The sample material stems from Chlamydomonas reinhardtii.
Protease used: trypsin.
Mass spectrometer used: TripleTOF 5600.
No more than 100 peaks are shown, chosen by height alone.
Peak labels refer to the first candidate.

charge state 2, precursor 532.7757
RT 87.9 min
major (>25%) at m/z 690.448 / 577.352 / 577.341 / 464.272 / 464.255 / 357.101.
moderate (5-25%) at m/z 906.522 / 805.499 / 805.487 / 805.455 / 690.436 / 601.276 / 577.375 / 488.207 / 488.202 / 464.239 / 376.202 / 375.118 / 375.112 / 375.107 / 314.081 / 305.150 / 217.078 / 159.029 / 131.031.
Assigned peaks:
| m/z | ion |
|---|---|
| 464.255 | y4 |
| 577.341 | y5 |
| 690.436 | y6 |
| 805.455 | y7 |
| 906.522 | y8 |
| 375.112 | b3 |
| 488.202 | b4 |
| 601.276 | b5 |
| 376.202 | y3-NH3 |
| 357.101 | b3-H2O |
Assignment: (+43.01)-DTDILAAFR
Conf.: fairly confident
Monoisotopic mass: 1063.5298 Da
Precursor error: +6.6 ppm
Share of listed intensity explained: 35%
Bond coverage: 5 of 8
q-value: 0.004
Protein: Ribulose bisphosphate carboxylase large chain (rbcL, P00877)
Taxon: Chlamydomonas reinhardtii
Order not fixed by the main ion series: A6-R9